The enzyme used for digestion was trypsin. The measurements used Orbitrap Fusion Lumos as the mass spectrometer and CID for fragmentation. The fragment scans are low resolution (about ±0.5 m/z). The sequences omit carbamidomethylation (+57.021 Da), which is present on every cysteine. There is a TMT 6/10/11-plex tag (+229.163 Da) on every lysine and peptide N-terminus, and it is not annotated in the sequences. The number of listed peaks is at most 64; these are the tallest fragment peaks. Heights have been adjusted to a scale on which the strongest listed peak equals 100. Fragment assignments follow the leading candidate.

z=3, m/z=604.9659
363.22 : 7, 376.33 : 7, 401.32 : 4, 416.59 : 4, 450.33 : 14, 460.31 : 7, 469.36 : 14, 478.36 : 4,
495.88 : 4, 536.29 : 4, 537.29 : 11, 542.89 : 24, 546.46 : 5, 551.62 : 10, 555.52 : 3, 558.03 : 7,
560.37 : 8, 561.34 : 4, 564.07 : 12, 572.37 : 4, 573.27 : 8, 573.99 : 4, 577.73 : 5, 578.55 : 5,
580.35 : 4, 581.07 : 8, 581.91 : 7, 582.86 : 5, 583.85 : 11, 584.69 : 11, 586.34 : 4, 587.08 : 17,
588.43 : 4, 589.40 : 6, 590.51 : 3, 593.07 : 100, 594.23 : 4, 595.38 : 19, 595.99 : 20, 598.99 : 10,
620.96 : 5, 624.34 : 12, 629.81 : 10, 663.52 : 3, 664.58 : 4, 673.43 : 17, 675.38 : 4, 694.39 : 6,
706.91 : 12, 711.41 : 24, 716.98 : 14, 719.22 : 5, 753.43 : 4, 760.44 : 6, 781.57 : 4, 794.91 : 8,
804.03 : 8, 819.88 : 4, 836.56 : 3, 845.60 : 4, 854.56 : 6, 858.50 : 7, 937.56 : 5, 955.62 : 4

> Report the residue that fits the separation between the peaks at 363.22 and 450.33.
A residue mass of 87.03, that of serine (S), matches the observed gap of 87.11.

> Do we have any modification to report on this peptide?
No, there is none to report.

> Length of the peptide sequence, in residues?
Peptide length = 15 residues.

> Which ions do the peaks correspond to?
y3 +STR = 363.22; y4 +S = 450.33; y5 +S = 537.29; y6 +S = 624.34; y7 +S = 711.41; y8 +F = 858.50; y11^2+ +SSS = 560.37; b4 = 694.39; b5 +S = 781.57; b7 +SS = 955.62; b9^2+ +FS = 595.38; b7-18 = 937.56; b7-18^2+ = 469.36; b8-18^2+ = 542.89; b10-18^2+ = 629.81; b11-18^2+ = 673.43; b12-18^2+ = 716.98; p-18^3+ = 598.99

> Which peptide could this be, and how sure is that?
TYSLSSSFSSSSSTR
Confidence: 99%